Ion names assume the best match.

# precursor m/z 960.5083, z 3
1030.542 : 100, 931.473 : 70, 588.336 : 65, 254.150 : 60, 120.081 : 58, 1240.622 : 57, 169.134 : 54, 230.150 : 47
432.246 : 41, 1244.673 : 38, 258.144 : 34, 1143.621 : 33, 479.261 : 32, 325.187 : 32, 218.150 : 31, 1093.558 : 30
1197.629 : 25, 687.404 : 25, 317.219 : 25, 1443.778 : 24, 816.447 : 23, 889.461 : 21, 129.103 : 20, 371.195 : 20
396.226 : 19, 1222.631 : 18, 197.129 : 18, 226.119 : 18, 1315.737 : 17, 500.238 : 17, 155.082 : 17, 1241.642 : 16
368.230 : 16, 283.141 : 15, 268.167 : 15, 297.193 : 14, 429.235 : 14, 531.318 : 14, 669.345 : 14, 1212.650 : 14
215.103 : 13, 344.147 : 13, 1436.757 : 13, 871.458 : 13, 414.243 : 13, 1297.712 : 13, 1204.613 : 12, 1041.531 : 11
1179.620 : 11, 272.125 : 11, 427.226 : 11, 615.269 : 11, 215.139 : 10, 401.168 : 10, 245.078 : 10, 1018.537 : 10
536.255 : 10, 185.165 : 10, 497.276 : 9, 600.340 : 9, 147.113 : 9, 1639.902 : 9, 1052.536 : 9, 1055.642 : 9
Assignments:
y1 +K: 147.113
y2 +A: 218.150
y3 +V: 317.219
y4 +D: 432.246
y5 +V: 531.318
y6 +G: 588.336
y7 +V: 687.404
y8 +E: 816.447
y9 +D: 931.473
y10 +V: 1030.542
y11 +L: 1143.621
y12 +T: 1244.673
y15 +GAA: 1443.778
y17 +PV: 1639.902
b5: 600.340
b8 +TTS: 889.461
b10 +FG: 1093.558
b11 +F: 1240.622
b12^2 +P: 669.345
y1-H2O: 129.103
y13-H2O: 1297.712
b2-NH3: 268.167
b8-H2O: 871.458
PV-CO internal: 169.134
PV internal: 197.129
VD internal: 215.103
LT internal: 215.139
DE internal: 245.078
PVG internal: 254.150
GVD internal: 272.125
PVGA internal: 325.187
VDE internal: 344.147
VGVD internal: 371.195
PVGAA internal: 396.226
DEVG internal: 401.168
LDSL internal: 429.235
PVGAAT internal: 497.276
F immonium: 120.081
First choice: [Carbamyl]-KLDSLTTSFGFPVGAATLVDEVGVDVAK - very high
Error: +2.3 ppm; Backbone bonds with an ion: 18 of 27; Protein: Trifunctional enzyme subunit alpha, mitochondrial (HADHA, P40939); Location: 570-597; Observed mass: 2878.503 Da; Residues the ladder does not order: K1-L5, T6-S8, F9-G10, G14-A16

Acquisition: Organism: Homo sapiens. Sample conditions: clinical group: histologically normal; time: adult; material: monocytes; extract: basic reversed-phase peptide fractionation; method: basic reversed-phase fractionation, LTQ Orbitrap Elite; fraction: 02. The protease here was trypsin. Fragmentation by HCD.